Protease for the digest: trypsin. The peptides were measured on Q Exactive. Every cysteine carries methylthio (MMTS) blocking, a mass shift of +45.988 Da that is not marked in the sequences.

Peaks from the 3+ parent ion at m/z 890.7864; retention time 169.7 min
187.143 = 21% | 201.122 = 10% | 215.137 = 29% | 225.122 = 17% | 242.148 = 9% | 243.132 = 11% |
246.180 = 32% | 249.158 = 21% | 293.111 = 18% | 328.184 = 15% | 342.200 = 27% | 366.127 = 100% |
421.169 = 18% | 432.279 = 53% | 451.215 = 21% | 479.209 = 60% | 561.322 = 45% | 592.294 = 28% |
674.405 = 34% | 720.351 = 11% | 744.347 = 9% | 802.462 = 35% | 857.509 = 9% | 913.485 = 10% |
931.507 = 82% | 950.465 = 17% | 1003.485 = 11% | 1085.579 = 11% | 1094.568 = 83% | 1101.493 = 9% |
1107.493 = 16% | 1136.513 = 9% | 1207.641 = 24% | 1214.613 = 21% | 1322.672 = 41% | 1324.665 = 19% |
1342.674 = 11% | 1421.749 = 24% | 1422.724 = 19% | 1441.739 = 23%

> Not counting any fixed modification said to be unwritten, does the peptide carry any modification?
No modification to report.

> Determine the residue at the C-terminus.
Lysine (K).

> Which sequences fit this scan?
SDYILQNNSTLVDLYEQIESVVK
Assignment confidence: 0.99

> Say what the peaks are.
int TL-28 187.143
int TL 215.137
int IE-18 225.122
int LQ 242.148
int IE 243.132
y2 246.180
int YE 293.111
int LVD 328.184
b3 366.127
int YEQ 421.169
y4 432.279
a4 451.215
b4 479.209
y5 561.322
b5 592.294
y6 674.405
b6 720.351
y7 802.462
y8-18 913.485
y8 931.507
y9 1094.568
b10 1136.513
y10 1207.641
y11 1322.672
y12 1421.749